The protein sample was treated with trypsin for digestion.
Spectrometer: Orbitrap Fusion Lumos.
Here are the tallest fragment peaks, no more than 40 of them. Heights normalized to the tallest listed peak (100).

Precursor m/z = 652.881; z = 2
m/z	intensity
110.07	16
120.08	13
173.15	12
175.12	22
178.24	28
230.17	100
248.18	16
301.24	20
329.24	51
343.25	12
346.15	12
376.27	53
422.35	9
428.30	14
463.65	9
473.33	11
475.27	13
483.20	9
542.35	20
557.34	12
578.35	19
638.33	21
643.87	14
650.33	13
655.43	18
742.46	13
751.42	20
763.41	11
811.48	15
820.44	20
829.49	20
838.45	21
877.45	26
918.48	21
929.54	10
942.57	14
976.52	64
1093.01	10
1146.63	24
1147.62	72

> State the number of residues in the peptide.
It contains 10 residues.

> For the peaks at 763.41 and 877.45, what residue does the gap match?
The match is asparagine (N): gap 114.04, residue mass 114.04.

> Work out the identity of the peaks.
175.12 is y1 +R | 650.33 is y6 | 763.41 is y7 +I | 877.45 is y8 +N | 976.52 is y9 +V | 329.24 is b1 +(tmt)-V | 428.30 is b2 +V | 542.35 is b3 +N | 655.43 is b4 +I | 742.46 is b5 +S | 829.49 is b6 +S | 942.57 is b7 +I | 346.15 is y3-NH3 | 811.48 is b6-H2O | 301.24 is a1 | 643.87 is precursor-H2O²⁺ | 230.17 is whole tag

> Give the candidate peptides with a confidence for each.
(tmt)-VVNISSIMGR
Confidence: near certain, 99%

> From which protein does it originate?
Retinol dehydrogenase 16 (RDH16, A0ABI7Y505), residues 233 to 242.

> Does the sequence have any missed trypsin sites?
The peptide contains none.

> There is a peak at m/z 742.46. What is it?
For m/z 742.46, the assignment is b5: the first 5 residues (VVNIS), charge 1+.